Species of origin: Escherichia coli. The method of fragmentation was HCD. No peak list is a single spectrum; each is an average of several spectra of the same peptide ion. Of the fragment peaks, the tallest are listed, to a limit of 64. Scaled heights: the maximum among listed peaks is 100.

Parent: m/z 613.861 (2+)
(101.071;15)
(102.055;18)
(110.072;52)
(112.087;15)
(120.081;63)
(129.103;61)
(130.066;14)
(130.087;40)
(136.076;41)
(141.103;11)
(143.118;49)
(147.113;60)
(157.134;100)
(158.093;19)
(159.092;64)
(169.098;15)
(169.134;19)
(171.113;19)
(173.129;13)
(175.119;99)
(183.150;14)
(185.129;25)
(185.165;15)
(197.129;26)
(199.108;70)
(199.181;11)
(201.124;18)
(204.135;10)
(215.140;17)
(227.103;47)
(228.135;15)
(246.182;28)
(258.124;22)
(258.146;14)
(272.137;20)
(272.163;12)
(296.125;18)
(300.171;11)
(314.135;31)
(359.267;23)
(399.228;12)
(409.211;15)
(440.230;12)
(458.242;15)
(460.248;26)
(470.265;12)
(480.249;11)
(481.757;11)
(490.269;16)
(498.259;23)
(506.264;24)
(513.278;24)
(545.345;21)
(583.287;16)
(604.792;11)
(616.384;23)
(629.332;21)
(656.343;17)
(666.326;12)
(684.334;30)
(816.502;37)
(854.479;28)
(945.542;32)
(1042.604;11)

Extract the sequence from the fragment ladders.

Precursor m/z 613.861 at 2+ works out to 1225.707 Da neutral mass.

For the y series, read from the C-terminus and start from water plus a proton (19.018):
y1 147.113: +128.095 = K
y2 246.182: +99.069 = V
y3 359.267: +113.085 = L/I
y4 545.345: +186.078 = W
y5 616.384: +71.039 = A
y7 816.502: +200.118 = a mass that would fit L/I + S, or T + V
y8 945.542: +129.040 = E
y9 1042.604: +97.062 = P
Remainder from the last y ion to MH+: 184.11 = a mass that would fit A + L/I

From a start of one proton (1.007), the b ions read from the N-terminal end:
b2 185.129: +184.122 = a mass that would fit A + L/I
b(n) 498.259: +313.130 = unidentified residues

Across the two ladders, b 498.259 to the complement of y 816.502: 87.04 = S
Across the two ladders, b 498.259 to the complement of y 616.384: 113.08 = L/I

Result: <184.122>PESLAWLVK, incomplete where a mass is shown. L is written for L/I.

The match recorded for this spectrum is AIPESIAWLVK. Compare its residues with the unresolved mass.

184.122 Da is AI, whose residues add up to 184.121.
The peptide's calculated mass is 1225.707 Da.

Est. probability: 99%
Fragment annotation: 102.06 = immonium E, 129.10 = y1-18, 130.09 = y1-17, 147.11 = y1, 157.13 = a2, 159.09 = immonium W, 185.13 = b2, 246.18 = y2, 272.16 = int SIA, 296.13 = int PES-18, 314.14 = int PES, 359.27 = y3, 458.24 = int SIAW, 470.27 = a5, 480.25 = b5-18, 498.26 = b5, 545.35 = y4, 616.38 = y5, 684.33 = int PESIAW, 816.50 = y7, 945.54 = y8, 1042.60 = y9